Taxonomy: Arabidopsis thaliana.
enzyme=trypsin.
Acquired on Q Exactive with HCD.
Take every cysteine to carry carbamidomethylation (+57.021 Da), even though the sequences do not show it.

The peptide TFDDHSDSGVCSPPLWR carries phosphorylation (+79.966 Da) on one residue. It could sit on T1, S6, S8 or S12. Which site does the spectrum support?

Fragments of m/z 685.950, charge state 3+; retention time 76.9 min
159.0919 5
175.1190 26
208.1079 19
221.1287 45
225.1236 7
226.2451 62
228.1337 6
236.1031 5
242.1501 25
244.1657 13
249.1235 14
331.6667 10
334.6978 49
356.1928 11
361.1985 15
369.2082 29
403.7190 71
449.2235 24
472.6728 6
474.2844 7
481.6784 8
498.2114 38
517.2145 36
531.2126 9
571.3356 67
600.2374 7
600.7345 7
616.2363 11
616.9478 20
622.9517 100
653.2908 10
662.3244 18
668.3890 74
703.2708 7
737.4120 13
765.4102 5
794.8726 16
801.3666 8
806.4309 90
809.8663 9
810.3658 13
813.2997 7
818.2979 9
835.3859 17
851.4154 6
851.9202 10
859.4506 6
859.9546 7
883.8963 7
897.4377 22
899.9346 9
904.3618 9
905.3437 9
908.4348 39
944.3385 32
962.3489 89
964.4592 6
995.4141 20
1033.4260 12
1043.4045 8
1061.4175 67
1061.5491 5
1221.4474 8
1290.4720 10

Modification site S12, peptide TFDDHSDSGVCS(+79.97)PPLWR. The site that agrees with y7(2+) at 498.2114, b9 at 962.3489 and b10 at 1061.4175 is S12 and not S8. S12 fits y7(2+) at 498.2114, b9 at 962.3489 and b10 at 1061.4175; the alternative, S6, fails to. Localization to S12 is in line with y7(2+) at 498.2114, b9 at 962.3489 and b10 at 1061.4175; localization to T1 is not.

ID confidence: very strong, 99%
Peak annotations:
b9: 962.3489
y5: 668.3890
b10: 1061.4175
y4: 571.3356
y5(2+): 334.6978
a2: 221.1287
y7(2+): 498.2114
b9-18: 944.3385
y6-98(2+): 369.2082
y1: 175.1190
y7-98(2+): 449.2235
y7-98: 897.4377
y7: 995.4141
y6: 835.3859
y2: 361.1985
b2: 249.1235
y6-98: 737.4120
a10: 1033.4260
b5: 616.2363
parent-98(3+): 653.2908
b12-98: 1290.4720
b7: 818.2979
y15(2+): 904.3618
b10(2+): 531.2126
b10-18: 1043.4045
b11: 1221.4474
b9(2+): 481.6784
b6: 703.2708
y3: 474.2844
b9-18(2+): 472.6728
imm W: 159.0919